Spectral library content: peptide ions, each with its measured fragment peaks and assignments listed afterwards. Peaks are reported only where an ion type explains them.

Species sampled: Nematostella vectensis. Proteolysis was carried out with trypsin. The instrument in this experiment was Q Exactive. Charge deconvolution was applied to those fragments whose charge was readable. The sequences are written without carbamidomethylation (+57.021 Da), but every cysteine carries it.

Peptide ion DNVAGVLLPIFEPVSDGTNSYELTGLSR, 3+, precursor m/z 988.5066
228.134 17 internal-VAG
230.077 42 b(2)
329.144 25 b(3)
358.212 16 y(3)-NH3
388.219 13 y(7)^2
432.257 32 y(4)
487.258 51 internal-PIFE
533.302 17 y(5)
539.245 27 b(6)-NH3
556.272 15 b(6)
646.389 21 y(6)
652.331 36 b(7)-NH3
669.350 25 b(7)
765.408 27 b(8)-NH3
775.428 23 y(7)
782.445 28 b(8)
938.490 14 y(8)
1025.519 20 y(9)
1082.517 14 y(20)-H2O^2
1139.561 62 y(10)
1297.634 48 y(12)
1412.670 18 y(13)
1499.685 28 y(14)
1695.816 100 y(16)
2182.068 66 y(20)
Confidence in the match: confident

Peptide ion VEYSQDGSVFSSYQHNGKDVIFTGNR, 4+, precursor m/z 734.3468
216.097 6 internal-SQ
223.107 6 internal-YS-CO
229.118 39 b(2)
244.093 4 internal-QD
251.102 4 internal-YS
292.129 4 internal-YQ
331.124 3 internal-SQD
346.182 4 y(3)
392.182 4 b(3)
447.231 11 y(4)
494.188 5 internal-YSQD
594.300 26 y(5)
677.323 5 y(24)^4
707.384 16 y(6)
806.455 11 y(7)
819.385 5 y(22)^3
902.763 9 y(24)^3
921.483 11 y(8)
976.971 4 y(17)-NH3^2
1220.632 4 y(11)
1263.572 3 y(23)-NH3^2
1357.699 15 y(12)
1648.816 10 y(14)
1735.847 25 y(15)
1822.878 61 y(16)
1969.945 100 y(17)
2069.023 28 y(18)
2156.046 15 y(19)
2213.066 41 y(20)
2311.074 7 y(21)-NH3
2328.101 43 y(21)
2438.135 31 y(22)-H2O
2543.180 27 y(23)
2688.238 11 y(24)-H2O
2817.286 3 y(25)-H2O
Confidence in the match: confident